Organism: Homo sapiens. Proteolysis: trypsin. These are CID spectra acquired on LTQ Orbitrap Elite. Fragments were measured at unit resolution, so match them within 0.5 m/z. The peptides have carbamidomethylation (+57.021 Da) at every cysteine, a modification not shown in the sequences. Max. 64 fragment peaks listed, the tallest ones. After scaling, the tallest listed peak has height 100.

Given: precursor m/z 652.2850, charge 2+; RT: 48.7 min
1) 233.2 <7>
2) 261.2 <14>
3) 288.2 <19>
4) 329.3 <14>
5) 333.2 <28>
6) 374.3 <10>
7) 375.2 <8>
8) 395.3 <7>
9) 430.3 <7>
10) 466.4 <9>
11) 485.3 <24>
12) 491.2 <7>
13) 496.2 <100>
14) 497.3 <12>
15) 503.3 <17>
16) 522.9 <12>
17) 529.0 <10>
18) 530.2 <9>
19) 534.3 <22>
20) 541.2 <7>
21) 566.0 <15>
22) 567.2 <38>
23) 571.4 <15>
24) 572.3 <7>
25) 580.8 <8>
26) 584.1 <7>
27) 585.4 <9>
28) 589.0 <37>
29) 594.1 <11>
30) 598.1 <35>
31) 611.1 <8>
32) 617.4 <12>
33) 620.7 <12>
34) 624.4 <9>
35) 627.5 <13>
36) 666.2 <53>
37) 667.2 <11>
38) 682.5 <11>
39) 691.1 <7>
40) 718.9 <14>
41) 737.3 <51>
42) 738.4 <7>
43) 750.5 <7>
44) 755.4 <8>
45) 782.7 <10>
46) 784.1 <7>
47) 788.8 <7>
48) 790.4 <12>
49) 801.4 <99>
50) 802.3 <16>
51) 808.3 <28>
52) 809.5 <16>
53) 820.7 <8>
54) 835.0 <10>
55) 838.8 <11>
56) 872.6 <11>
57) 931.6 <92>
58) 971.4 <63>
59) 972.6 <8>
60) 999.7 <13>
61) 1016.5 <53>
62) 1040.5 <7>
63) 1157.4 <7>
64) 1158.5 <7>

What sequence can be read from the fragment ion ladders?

Neutral mass 1302.555 Da (precursor m/z 652.2850, 2+).

The y ladder begins at 19.018 (water plus a proton) and is read from the C-terminus:
y? 333.2: +314.2 = a mass that would fit K/Q + W
y? 496.2: +163.0 = Y
y? 567.2: +71.0 = A
y? 801.4: +234.2 = a mass that would fit A + Y, or F + S, or H + P, or M(+15.99) + S
y? 1016.5: +215.1 = a mass that would fit K/Q + S, or N + T
Delta mass, final y ion to intact peptide (MH+): 287.1 = a mass that would fit M + R, or T + W

Stepping through the b ions from the N-terminus, beginning from a proton (1.007):
b2 288.2: +287.2 = a mass that would fit M + R, or T + W
b3 375.2: +87.0 = S
b4 503.3: +128.1 = K/Q
b5 666.2: +162.9 = Y
b6 737.3: +71.1 = A
b7 808.3: +71.0 = A
b8 971.4: +163.1 = Y
b? 1157.4: +186.0 = a mass that would fit W, or A + D, or E + G, or S + V
Remainder from the last b ion to MH+ minus water: 128.2 = K/Q

What the steps support is [gap 287.2]S(K/Q)YAAY[gap 186.0](K/Q); they leave the rest open.

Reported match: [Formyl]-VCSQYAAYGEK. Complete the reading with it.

Gap 287.2 -> [Formyl]-VC[Carbamidomethyl] (287.094)
Gap 186.0 -> GE (186.064)
The peptide's calculated mass is 1302.555 Da.

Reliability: fairly high
Fragment assignments:
288.2,b2
333.2,y3
375.2,b3
485.3,b4-H2O
496.2,y4
497.3,y4 13C
503.3,b4
567.2,y5
589.0,y10++
666.2,b5
667.2,b5 13C
737.3,b6
738.4,b6 13C
790.4,b7-H2O
801.4,y7
802.3,y7 13C
808.3,b7
809.5,b7 13C
971.4,b8
972.6,b8 13C
1016.5,y9
1157.4,b10
1158.5,y10-H2O